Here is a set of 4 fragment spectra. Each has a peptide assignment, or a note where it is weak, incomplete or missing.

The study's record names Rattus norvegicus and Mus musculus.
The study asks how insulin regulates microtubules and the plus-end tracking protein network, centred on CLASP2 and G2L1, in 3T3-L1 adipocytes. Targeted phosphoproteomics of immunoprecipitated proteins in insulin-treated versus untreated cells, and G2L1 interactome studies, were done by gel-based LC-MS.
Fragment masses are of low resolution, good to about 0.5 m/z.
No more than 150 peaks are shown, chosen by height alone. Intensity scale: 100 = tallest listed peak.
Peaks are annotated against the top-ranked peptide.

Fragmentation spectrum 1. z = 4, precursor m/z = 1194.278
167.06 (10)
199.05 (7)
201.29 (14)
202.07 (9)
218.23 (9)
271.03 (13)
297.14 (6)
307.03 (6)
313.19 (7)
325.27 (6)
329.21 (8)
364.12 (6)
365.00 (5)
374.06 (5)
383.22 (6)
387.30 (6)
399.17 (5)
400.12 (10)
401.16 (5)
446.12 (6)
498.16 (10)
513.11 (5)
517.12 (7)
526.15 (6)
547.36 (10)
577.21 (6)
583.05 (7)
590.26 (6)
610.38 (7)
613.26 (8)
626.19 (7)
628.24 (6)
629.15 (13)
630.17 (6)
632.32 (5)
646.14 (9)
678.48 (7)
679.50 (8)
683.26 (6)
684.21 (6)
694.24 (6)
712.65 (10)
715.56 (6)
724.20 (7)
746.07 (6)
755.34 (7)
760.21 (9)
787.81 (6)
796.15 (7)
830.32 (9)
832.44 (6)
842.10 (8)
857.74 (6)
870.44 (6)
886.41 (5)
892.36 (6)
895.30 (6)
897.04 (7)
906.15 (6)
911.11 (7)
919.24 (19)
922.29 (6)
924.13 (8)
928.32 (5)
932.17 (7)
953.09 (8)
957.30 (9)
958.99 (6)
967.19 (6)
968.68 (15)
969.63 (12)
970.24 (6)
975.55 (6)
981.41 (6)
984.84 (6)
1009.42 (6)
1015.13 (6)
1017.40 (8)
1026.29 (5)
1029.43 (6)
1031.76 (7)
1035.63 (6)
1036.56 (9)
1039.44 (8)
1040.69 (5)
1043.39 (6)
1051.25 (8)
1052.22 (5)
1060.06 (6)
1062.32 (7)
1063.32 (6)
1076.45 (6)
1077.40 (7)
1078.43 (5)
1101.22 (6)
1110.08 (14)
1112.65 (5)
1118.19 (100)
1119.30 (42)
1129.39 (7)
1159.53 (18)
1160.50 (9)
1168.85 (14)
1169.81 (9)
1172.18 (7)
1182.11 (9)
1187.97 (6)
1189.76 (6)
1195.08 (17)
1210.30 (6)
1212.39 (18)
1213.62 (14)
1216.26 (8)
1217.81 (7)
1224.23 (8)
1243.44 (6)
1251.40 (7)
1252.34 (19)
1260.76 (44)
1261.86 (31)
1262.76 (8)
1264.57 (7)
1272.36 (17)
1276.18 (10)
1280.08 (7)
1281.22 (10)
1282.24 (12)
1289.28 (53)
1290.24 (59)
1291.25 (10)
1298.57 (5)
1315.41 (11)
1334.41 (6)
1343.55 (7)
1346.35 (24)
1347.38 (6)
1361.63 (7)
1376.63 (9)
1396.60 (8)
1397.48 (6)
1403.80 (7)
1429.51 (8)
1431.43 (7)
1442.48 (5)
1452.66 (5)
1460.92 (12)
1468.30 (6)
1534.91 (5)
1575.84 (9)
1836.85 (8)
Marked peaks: no ion series assigned
Interpretation: unknown

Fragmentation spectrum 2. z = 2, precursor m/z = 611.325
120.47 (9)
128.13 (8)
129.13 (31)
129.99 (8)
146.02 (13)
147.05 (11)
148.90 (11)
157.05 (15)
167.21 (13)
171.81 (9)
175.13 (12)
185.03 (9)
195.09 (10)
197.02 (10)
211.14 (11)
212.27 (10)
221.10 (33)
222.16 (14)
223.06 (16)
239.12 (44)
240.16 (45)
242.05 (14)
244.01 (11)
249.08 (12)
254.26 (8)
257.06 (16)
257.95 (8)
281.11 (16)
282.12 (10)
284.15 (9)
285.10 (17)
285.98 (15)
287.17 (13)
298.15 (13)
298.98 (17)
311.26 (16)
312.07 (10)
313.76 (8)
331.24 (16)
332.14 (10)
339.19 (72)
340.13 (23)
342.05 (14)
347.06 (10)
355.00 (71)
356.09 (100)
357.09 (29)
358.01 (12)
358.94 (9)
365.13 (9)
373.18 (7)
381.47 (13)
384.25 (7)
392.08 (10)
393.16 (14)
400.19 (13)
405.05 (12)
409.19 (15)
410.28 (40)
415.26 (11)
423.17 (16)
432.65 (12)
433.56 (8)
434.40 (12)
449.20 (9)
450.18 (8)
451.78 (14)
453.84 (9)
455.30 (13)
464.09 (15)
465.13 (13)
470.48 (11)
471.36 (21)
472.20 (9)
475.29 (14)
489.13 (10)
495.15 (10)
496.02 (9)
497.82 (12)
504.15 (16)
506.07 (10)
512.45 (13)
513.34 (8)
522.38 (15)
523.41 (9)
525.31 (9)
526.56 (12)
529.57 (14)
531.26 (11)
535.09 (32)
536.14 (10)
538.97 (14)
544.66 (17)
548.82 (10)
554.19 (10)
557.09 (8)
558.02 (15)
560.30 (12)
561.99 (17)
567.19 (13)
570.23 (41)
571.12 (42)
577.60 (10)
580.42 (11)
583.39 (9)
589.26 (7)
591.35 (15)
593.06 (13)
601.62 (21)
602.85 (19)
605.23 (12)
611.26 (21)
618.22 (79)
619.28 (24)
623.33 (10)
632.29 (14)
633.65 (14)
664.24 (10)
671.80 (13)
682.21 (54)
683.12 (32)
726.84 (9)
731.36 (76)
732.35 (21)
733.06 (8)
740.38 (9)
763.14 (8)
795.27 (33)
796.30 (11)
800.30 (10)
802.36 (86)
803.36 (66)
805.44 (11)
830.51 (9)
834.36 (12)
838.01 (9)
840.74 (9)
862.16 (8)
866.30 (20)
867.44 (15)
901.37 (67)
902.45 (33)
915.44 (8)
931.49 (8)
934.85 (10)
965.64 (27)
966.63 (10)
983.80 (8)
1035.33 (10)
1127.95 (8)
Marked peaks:
356.09,b3
682.21,y6
795.27,y7
535.09,y5
683.12,y6+i
357.09,b3+i
866.30,y8
257.06,b2
157.05,y1-H2O
409.19,b4-H2O
464.09,y4
393.16,y3
796.30,y7+i
536.14,y5+i
Interpretation: QQVALFAAAM(ox)R (prob. 99%)

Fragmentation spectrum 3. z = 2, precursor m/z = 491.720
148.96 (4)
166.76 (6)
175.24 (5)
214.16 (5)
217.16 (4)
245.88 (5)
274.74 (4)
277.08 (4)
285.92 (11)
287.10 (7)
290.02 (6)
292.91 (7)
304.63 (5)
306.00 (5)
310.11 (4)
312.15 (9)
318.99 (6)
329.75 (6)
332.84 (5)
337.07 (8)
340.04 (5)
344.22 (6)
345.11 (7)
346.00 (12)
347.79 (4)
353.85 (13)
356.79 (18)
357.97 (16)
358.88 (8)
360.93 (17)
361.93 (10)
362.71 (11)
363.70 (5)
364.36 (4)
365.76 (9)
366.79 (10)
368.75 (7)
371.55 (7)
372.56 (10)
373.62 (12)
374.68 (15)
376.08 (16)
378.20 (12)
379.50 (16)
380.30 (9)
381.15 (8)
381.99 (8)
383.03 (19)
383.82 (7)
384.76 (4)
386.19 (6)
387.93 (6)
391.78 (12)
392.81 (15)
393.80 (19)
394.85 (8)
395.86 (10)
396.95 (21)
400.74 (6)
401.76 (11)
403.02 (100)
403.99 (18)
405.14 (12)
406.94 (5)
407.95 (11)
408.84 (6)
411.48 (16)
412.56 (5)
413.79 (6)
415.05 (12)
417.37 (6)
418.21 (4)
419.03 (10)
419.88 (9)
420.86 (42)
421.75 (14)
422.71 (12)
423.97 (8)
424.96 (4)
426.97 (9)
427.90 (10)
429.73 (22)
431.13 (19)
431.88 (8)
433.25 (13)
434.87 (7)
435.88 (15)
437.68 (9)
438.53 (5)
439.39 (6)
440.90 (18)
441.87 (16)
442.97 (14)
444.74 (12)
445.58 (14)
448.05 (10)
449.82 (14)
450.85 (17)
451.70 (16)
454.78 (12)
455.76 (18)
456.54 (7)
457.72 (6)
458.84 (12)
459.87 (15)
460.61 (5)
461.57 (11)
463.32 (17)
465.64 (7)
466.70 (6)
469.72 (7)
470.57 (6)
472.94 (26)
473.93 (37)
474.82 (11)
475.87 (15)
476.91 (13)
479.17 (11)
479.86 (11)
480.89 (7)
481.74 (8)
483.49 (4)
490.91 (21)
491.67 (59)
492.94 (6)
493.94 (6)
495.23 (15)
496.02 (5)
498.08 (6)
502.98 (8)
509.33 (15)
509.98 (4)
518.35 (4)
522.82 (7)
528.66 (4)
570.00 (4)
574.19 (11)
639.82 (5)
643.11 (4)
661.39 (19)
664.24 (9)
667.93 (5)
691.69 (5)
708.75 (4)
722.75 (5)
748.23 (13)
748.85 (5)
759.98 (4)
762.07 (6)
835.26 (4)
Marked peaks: no ion series assigned
Interpretation: unknown

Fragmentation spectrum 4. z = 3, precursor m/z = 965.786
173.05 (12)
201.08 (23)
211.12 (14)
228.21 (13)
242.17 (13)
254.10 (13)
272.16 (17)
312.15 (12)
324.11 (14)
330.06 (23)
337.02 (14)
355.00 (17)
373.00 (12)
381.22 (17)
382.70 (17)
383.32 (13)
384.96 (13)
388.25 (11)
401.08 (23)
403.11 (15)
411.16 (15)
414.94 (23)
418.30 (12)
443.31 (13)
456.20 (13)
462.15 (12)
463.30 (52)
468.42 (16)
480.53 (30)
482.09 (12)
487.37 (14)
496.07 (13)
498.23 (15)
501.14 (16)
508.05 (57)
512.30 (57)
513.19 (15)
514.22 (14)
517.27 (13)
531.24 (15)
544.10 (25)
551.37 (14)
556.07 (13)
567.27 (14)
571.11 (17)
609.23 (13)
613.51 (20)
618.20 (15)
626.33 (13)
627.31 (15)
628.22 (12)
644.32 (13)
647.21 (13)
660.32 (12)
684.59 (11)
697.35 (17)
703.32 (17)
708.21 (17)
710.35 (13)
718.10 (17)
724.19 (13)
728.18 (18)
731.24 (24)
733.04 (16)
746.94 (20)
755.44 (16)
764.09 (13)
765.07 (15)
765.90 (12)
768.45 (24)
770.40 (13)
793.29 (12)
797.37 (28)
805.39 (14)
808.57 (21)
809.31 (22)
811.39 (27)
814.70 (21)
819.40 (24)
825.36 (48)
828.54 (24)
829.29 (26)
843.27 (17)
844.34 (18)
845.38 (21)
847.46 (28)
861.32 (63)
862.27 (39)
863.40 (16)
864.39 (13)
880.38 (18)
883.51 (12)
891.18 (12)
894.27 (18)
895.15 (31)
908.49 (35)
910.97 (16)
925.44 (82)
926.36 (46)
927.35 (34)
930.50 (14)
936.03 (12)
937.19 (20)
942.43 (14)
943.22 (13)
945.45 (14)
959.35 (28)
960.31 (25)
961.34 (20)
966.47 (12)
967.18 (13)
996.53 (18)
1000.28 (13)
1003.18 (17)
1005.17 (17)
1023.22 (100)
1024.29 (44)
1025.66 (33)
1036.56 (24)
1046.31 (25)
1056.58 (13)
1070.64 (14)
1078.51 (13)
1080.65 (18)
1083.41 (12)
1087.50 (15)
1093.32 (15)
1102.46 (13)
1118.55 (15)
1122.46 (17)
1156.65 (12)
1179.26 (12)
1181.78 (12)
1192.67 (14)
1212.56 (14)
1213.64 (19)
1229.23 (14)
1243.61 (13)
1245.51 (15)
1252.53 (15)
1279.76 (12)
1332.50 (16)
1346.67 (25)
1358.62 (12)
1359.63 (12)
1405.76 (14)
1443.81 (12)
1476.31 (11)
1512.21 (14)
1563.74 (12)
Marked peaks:
1023.22,y9
925.44,y17²⁺ or y9-H3PO4
512.30,y9²⁺
463.30,y9-H3PO4²⁺
825.36,b8-NH3
1024.29,y9+i
829.29,y7
1046.31,b10
731.24,y7-H3PO4
401.08,b4
330.06,b3
201.08,b2
1122.46,y10
1332.50,y12
755.44,b7
627.31,b6
710.35,y13²⁺
173.05,a2
1563.74,b15
418.30,y4
Interpretation: EAEALLQSM(ox)GLTTDSPIVPPPM(ox)S(ph)PSSK (prob. 60%); alternatively EAEALLQSM(ox)GLTTDSPIVPPPM(ox)SPSS(ph)K (prob. 20%); alternatively EAEALLQSM(ox)GLTTDSPIVPPPM(ox)SPS(ph)SK (prob. 20%)